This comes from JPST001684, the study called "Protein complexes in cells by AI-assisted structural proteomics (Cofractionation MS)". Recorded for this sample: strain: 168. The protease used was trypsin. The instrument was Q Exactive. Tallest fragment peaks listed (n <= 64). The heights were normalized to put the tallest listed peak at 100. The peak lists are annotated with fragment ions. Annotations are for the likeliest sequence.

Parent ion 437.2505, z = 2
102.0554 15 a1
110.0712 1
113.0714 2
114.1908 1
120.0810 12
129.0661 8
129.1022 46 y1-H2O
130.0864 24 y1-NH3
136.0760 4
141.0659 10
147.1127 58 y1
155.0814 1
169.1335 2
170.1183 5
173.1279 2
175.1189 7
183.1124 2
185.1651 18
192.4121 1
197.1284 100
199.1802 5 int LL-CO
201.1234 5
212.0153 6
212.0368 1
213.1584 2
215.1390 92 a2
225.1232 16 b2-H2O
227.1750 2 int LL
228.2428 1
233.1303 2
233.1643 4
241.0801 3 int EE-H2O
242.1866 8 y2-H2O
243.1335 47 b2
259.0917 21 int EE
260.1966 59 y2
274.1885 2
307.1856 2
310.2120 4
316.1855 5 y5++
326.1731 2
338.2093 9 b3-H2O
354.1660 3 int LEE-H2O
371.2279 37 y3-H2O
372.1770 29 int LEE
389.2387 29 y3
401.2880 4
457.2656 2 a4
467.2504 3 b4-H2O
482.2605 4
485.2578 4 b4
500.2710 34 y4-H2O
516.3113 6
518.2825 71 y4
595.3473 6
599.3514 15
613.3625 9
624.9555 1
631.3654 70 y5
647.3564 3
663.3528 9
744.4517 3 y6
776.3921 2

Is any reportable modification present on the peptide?
No reportable modification.

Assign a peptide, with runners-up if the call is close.
ELLEELK (prob. 85%) or ELIEELK (prob. 5%) or EILEEIK (prob. 5%)

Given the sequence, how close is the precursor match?
Taking 437.2500 as the calculated m/z, the error equals +1.1 ppm.

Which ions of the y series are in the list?
y1, y2, y3, y4, y5 and y6.